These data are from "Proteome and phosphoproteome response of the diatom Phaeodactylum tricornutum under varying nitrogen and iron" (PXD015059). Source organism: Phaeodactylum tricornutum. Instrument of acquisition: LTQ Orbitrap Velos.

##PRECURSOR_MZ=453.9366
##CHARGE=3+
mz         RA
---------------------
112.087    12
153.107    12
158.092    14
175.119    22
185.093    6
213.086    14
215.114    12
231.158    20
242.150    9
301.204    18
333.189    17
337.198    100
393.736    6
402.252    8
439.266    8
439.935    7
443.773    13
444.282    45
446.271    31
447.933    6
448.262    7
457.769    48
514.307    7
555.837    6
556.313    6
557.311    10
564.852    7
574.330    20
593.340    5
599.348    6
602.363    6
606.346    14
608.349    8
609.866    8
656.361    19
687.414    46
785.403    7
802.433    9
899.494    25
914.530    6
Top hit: [iTRAQ8plex]-RPDLQLTGR - 99%
Formula: C51[13C]7H102N19[15N]O17
Theoretical neutral mass: 1358.7937 Da
Error: -4.2 ppm
Bond coverage: 7 of 8
Observed mass: 1358.788 Da
Residues the ladder does not order: T7-G8
Peak identities: imm. R-NH3 = 112.09; y1-NH3 = 158.09; y1 = 175.12; internal PD-CO = 185.09; internal PD = 213.09; y2-NH3 = 215.11; b1++ = 231.16; internal LQ = 242.15; y3 = 333.19; b3++ = 337.20; b4++ = 393.74; y4 = 446.27; prec-H2O+++ = 447.93; prec-NH3+++ = 448.26; b5++ = 457.77; b6++ = 514.31; b7-H2O++ = 555.84; y5-H2O = 556.31; y5-NH3 = 557.31; y5 = 574.33; b8++ = 593.34; b3-NH3 = 656.36; y6 = 687.41; y7-NH3 = 785.40; y7 = 802.43; y8 = 899.49; b5 = 914.53